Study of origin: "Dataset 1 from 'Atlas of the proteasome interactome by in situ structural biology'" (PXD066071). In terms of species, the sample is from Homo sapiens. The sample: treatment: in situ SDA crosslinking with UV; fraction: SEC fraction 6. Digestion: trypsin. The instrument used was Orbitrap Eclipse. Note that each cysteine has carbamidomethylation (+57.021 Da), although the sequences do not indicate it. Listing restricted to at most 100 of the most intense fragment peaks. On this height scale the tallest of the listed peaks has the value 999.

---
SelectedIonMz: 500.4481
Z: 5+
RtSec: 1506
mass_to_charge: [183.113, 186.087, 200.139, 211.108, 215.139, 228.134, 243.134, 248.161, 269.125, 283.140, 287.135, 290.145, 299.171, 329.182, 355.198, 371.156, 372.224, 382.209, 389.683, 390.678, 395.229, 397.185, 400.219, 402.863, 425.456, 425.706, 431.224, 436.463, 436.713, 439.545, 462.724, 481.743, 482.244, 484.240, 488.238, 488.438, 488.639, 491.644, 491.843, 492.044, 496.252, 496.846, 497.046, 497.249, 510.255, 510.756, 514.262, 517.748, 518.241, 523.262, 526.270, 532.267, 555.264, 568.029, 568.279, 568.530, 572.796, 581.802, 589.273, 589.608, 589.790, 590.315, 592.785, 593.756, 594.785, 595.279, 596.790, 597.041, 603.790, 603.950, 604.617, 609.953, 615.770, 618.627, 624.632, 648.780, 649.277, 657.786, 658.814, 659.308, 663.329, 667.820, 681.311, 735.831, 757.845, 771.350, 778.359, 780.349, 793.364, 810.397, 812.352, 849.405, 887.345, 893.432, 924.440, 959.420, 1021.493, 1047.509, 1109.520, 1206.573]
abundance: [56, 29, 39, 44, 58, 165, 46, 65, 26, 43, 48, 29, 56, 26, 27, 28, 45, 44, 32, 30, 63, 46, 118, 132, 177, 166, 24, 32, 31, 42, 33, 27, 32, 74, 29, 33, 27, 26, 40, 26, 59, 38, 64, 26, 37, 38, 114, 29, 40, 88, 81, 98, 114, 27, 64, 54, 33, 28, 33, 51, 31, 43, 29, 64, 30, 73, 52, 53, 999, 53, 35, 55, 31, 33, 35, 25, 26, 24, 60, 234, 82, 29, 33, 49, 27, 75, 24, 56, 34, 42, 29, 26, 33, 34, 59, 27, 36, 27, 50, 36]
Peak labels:
mz,ion
248.161,y2 +TK
395.229,y3 +F
526.270,y4 +M
663.329,y5 +H
810.397,y6 +F
924.440,y7 +N
462.724,y7(2+)
1109.520,y9 +GQ
555.264,y9(2+)
1206.573,y10 +P
603.790,y10(2+)
402.863,y10(3+)
667.820,y11(2+) +Q
624.632,y16(3+)
228.134,b2 +LN
299.171,b3 +A
400.219,b4 +T
514.262,b5 +N
780.349,b7 +IE[Cation:Al]
893.432,b8 +L
793.364,y6-NH3
397.185,y6-NH3(2+)
517.748,y8-H2O(2+)
518.241,y8-NH3(2+)
594.785,y10-H2O(2+)
595.279,y10-NH3(2+)
658.814,y11-H2O(2+)
659.308,y11-NH3(2+)
211.108,b2-NH3
382.209,b4-H2O
496.252,b5-H2O
1047.509,b10-H2O
200.139,a2
372.224,a4
496.846,parent-H2O(5+)
497.046,parent-NH3(5+)
186.087,NA internal
269.125,NAT-H2O internal
283.140,QPG internal
287.135,NAT internal
329.182,TNI internal
681.311,PGQNFH internal
497.249,parent-NH3(5+) 13C
Best match: LNATNIELATVQPGQNFHMFTK with an aluminium ion in place of three protons (+23.958 Da) (unlocalised) [probable, 90%]
Taxon: Homo sapiens